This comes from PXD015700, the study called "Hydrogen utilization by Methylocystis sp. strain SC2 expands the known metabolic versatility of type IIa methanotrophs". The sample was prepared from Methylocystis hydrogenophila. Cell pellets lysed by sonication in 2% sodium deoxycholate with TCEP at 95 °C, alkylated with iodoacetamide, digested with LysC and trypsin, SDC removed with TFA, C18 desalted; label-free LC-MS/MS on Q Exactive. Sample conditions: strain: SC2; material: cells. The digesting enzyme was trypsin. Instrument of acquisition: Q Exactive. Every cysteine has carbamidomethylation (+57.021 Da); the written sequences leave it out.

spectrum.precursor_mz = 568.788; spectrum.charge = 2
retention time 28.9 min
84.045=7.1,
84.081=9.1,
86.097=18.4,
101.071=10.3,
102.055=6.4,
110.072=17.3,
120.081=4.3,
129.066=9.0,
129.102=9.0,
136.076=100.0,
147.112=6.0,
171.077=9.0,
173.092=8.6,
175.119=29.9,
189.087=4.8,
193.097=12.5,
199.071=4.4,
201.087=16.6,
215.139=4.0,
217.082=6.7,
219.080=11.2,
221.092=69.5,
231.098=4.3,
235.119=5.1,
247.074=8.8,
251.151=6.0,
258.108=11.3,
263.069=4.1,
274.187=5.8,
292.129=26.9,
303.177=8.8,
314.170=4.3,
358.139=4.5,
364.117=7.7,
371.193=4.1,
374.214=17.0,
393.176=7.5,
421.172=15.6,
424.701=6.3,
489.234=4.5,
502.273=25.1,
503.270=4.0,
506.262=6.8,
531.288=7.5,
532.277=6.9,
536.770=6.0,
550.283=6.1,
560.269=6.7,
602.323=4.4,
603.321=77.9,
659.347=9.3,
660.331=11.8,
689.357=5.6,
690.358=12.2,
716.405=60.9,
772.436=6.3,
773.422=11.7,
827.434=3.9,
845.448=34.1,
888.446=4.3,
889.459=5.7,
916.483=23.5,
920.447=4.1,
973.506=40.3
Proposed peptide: YGAELTQAQR, 99%
Mods: none | Calculated mass: 1135.5622 Da | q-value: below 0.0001
What each peak is: imm(E-H2O) (84.05), imm(L/I) (86.10), imm(Q) (101.07), imm(E) (102.06), internal GA (129.07), imm(Y) (136.08), internal AE-CO (173.09), y1 (175.12), a2 (193.10), internal AE (201.09), internal LT (215.14), b2 (221.09), internal GAE (258.11), b3 (292.13), y2 (303.18), internal AEL (314.17), internal GAEL (371.19), y3 (374.21), a4 (393.18), b4 (421.17), y4 (502.27), y5 (603.32), y6 (716.41), y7-H2O (827.43), y7 (845.45), y8 (916.48), y9 (973.51)